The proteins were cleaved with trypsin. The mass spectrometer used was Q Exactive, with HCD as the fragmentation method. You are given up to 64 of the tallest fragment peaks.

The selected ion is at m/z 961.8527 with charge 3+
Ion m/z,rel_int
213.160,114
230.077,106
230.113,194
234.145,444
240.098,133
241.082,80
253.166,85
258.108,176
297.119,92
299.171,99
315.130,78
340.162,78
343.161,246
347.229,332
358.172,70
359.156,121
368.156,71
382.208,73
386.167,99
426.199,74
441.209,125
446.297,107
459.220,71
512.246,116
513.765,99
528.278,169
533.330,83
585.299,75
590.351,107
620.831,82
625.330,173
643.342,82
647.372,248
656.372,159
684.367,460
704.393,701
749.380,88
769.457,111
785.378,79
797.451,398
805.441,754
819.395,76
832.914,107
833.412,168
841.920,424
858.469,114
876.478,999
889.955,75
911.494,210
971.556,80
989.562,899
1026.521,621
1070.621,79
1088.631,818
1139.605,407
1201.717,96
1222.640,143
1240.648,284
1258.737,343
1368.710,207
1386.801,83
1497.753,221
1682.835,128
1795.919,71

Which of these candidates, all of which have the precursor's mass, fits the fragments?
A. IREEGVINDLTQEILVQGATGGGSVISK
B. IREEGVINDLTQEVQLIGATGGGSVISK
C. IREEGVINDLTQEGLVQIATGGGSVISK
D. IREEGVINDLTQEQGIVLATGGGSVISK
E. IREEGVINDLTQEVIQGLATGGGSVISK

Selected: D, IREEGVINDLTQEQGIVLATGGGSVISK.

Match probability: 0.99
Annotated peaks: 234.145 (y2) | 347.229 (y3) | 446.297 (y4) | 533.330 (y5) | 590.351 (y6) | 647.372 (y7) | 704.393 (y8) | 805.441 (y9) | 876.478 (y10) | 989.562 (y11) | 1088.631 (y12) | 1201.717 (y13) | 1258.737 (y14) | 1386.801 (y15) | 528.278 (b4) | 585.299 (b5) | 684.367 (b6) | 797.451 (b7) | 911.494 (b8) | 1026.521 (b9) | 513.765 (b9 2+) | 1139.605 (b10) | 1240.648 (b11) | 620.831 (b11 2+) | 1368.710 (b12) | 1497.753 (b13) | 749.380 (b13 2+) | 1682.835 (b15) | 841.920 (b15 2+) | 1795.919 (b16) | 858.469 (y10-H2O) | 971.556 (y11-H2O) | 1070.621 (y12-H2O) | 253.166 (b2-NH3) | 382.208 (b3-NH3) | 1222.640 (b11-H2O) | 832.914 (b15-H2O 2+) | 833.412 (b15-NH3 2+) | 889.955 (b16-NH3 2+) | 656.372 (a6) | 769.457 (a7) | 213.160 (internal VI) | 230.077 (internal ND) | 230.113 (internal TQ) | 240.098 (internal QE-H2O) | 258.108 (internal QE) | 297.119 (internal EQG-H2O) | 299.171 (internal QGI) | 315.130 (internal EQG) | 343.161 (internal IND) | 359.156 (internal TQE) | 368.156 (internal QEQ-H2O) | 386.167 (internal QEQ)